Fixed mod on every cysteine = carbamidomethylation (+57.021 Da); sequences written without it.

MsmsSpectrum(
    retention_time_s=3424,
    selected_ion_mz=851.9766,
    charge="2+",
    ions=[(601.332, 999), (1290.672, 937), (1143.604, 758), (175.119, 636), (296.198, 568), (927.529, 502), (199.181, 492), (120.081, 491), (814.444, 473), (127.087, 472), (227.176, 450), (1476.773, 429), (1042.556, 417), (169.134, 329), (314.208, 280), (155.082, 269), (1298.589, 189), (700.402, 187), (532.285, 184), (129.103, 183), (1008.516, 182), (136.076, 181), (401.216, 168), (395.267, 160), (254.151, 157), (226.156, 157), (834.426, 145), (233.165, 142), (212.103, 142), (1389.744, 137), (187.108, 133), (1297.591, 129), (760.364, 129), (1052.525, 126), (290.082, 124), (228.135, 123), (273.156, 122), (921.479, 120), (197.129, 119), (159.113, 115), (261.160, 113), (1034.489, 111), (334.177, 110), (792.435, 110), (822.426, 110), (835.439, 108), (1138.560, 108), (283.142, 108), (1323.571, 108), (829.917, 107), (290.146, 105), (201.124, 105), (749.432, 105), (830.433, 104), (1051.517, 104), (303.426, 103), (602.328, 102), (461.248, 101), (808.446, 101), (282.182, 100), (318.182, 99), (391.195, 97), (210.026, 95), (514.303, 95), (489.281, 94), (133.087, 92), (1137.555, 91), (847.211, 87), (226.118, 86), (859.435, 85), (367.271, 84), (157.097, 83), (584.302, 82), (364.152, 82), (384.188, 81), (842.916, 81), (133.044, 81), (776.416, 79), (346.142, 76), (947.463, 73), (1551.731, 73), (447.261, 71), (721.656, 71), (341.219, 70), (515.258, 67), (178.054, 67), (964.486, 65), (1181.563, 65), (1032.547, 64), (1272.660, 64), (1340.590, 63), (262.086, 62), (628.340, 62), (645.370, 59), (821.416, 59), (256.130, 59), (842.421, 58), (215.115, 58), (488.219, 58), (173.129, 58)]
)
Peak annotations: 175.119 -> y1; 391.195 -> y3; 601.332 -> y5; 700.402 -> y6; 814.444 -> y7; 927.529 -> y8; 1042.556 -> y9; 1143.604 -> y10; 1290.672 -> y11; 1389.744 -> y12; 1476.773 -> y13; 227.176 -> b2; 314.208 -> b3; 776.416 -> b7; 584.302 -> y5-NH3; 1272.660 -> y11-H2O; 296.198 -> b3-H2O; 395.267 -> b4-H2O; 199.181 -> a2; 159.113 -> internal-SV-CO; 169.134 -> internal-VP-CO; 173.129 -> internal-LS-CO; 187.108 -> internal-SV; 197.129 -> internal-VP; 201.124 -> internal-LS; 228.135 -> internal-IN; 334.177 -> internal-SVF; 346.142 -> internal-FTD-H2O; 364.152 -> internal-FTD; 447.261 -> internal-LSVF; 120.081 -> imm(F)
Call: ILSVFTDINVPISER (0.99)
Formula: C77H127N19O24
Theoretical neutral mass: 1701.9301 Da
Precursor error: +5.0 ppm
Bonds covered: 11 of 14
From protein: Na+-translocating membrane potential-generating system MpsC domain-containing protein (NITINOP_0836, A0A0S4KMZ9)
Organism: Candidatus Nitrospira

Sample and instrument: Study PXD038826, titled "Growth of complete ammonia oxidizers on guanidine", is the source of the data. organism=Candidatus Nitrospira inopinata. The digest was prepared with trypsin. Acquisition: HCD on Q Exactive HF.